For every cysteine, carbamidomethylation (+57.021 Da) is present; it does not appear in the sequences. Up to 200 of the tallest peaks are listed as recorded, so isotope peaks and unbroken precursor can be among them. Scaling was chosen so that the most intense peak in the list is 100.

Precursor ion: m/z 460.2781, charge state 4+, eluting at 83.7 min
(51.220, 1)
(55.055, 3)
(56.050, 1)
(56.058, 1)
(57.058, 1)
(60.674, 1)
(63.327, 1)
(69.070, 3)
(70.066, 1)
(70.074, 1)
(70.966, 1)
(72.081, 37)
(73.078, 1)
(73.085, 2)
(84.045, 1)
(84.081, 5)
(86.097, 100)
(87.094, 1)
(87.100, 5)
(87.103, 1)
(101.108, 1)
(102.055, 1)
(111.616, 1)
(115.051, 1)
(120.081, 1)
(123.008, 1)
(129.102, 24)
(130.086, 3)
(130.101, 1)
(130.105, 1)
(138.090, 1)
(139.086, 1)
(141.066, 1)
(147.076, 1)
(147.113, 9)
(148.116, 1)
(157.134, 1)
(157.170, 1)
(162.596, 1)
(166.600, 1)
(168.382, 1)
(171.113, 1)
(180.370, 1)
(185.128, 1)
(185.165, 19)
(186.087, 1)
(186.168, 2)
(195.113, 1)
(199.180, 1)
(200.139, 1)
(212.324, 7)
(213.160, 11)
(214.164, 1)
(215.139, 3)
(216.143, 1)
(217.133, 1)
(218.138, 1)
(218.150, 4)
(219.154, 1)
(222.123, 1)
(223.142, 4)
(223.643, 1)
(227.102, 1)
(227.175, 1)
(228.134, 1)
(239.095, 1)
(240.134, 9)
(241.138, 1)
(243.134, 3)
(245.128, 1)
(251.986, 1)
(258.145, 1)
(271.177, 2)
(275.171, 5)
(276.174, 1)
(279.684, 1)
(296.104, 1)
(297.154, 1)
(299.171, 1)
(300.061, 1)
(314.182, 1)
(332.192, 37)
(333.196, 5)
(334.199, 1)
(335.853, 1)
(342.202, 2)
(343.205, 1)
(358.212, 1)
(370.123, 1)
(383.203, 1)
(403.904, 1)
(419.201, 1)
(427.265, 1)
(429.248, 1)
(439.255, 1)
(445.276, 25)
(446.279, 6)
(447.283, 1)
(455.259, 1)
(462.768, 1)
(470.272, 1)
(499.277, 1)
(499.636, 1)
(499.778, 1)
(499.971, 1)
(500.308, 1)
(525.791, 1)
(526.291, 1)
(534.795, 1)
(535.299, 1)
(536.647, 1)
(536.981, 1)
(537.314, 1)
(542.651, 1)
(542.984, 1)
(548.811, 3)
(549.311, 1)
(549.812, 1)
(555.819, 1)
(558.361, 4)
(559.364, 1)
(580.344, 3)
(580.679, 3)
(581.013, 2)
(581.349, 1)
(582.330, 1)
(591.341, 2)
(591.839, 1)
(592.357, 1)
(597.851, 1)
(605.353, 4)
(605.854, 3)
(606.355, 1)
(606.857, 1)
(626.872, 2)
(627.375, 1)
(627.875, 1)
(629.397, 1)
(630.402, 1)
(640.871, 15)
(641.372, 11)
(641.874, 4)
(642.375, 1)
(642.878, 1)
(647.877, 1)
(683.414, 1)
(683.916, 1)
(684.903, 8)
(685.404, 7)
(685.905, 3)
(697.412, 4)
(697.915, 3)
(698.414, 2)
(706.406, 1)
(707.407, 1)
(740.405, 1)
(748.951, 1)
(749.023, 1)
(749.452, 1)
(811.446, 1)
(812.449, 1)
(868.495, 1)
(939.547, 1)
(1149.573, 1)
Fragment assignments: 70.07 = imm. P; 72.08 = imm. V; 73.09 = imm. V iso1; 84.05 = imm. E-H2O; 84.08 = imm. K-NH3; 86.10 = imm. L/I; 87.10 = imm. L/I iso1; 101.11 = imm. K; 102.06 = imm. E; 115.05 = int. GG; 120.08 = imm. F; 129.10 = y1-H2O; 130.09 = y1-NH3; 130.11 = y1-H2O iso1; 138.09 = y3^2+; 147.11 = y1; 148.12 = y1 iso1; 157.13 = int. LA-CO; 166.60 = y4^2+; 171.11 = int. LG; 185.13 = int. LA; 185.17 = a2; 186.09 = int. GGA; 186.17 = a2 iso1; 199.18 = int. IL-CO; 200.14 = y2-H2O; 213.16 = b2; 214.16 = b2 iso1; 215.14 = int. LE-CO; 216.14 = int. LE-CO iso1; 217.13 = int. PF-CO; 218.15 = y2; 219.15 = y2 iso1; 223.14 = y5^2+; 223.64 = y5^2+ iso1; 227.10 = int. PE; 227.18 = int. IL; 228.13 = int. LGG; 243.13 = int. LE; 245.13 = int. PF; 258.15 = y3-NH3; 275.17 = y3; 276.17 = y3 iso1; 279.68 = y6^2+; 299.17 = int. LGGA; 314.18 = y4-H2O; 332.19 = y4; 333.20 = y4 iso1; 334.20 = y4 iso2; 342.20 = b3; 343.21 = b3 iso1; 358.21 = int. PFL; 383.20 = int. PER; 403.90 = b10^3+; 429.25 = int. PFLA; 445.28 = y5; 446.28 = y5 iso1; 447.28 = y5 iso2; 499.64 = y14^3+; 542.65 = y15^3+; 542.98 = y15^3+ iso1; 548.81 = b9^2+; 549.31 = b9^2+ iso1; 549.81 = b9^2+ iso2; 558.36 = y6; 559.36 = y6 iso1; 580.34 = y16^3+; 580.68 = y16^3+ iso1; 581.01 = y16^3+ iso2; 581.35 = y16^3+ iso3; 605.35 = b10^2+; 605.85 = b10^2+ iso1; 606.36 = b10^2+ iso2; 606.86 = b10^2+ iso3; 629.40 = y7; 630.40 = y7 iso1; 640.87 = b11^2+; 641.37 = b11^2+ iso1; 641.87 = b11^2+ iso2; 642.38 = b11^2+ iso3; 684.90 = y13^2+; 685.40 = y13^2+ iso1; 685.91 = y13^2+ iso2; 697.41 = b12^2+; 697.92 = b12^2+ iso1; 698.41 = b12^2+ iso2; 740.41 = int. PERPFL; 748.95 = y14^2+; 749.45 = y14^2+ iso1
Possible identities:
* VLEKPERPFLAILGGAK [high]
Molecular formula: C86H144N22O22
Error: +0.4 ppm
Explained intensity: 88%
Bonds covered: 12 of 16
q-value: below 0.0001
Source protein: Phosphoglycerate kinase (CNAG_03358, J9VQN8)
Precursor neutral mass: 1837.083 Da
Order not shown by the fragments: P5-F9

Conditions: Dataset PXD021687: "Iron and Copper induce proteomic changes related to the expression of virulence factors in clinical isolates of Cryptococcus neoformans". Organism of origin: Cryptococcus neoformans VNI. Recorded for this sample: strain: clinical isolate 2807 (VNI); material: cytoplasmic protein extract of yeast cells; medium: minimal medium. Enzymatic digestion was performed using trypsin. For these measurements the instrument was Q Exactive HF.